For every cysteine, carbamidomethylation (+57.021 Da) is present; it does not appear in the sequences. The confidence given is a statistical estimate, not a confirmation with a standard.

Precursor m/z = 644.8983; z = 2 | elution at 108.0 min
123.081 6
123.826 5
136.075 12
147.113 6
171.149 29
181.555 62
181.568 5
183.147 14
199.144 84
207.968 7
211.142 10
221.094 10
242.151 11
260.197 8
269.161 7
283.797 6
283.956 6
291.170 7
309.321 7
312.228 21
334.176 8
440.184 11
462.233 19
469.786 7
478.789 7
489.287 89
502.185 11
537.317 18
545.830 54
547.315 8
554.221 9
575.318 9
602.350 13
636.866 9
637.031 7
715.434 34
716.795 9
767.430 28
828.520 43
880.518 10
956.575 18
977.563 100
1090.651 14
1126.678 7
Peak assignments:
y9: 977.563
y9++: 489.287
b2: 199.144
y10++: 545.830
a2: 171.149
y7: 767.430
b3: 312.228
y10-NH3++: 537.317
internal LP-CO: 183.147
y10: 1090.651
y8: 880.518
internal LP: 211.142
y1: 147.113
Peptide matches:
1) VVLPISLATTFK, 0.85
Molecular formula: C62H105N13O16
Backbone bonds with an ion: 5 of 11
From protein: Cystathionine gamma-lyase (Cth, Q8VCN5)
Protein's organism: Mus musculus
Neutral mass: 1287.782 Da
Stretches of unproven order: S6-F11

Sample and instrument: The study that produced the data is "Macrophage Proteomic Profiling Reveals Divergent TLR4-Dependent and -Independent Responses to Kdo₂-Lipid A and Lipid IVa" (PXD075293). The sample was obtained from Mus musculus. Protein digestion was performed with trypsin. Data were collected with HCD fragmentation on LTQ Orbitrap Elite.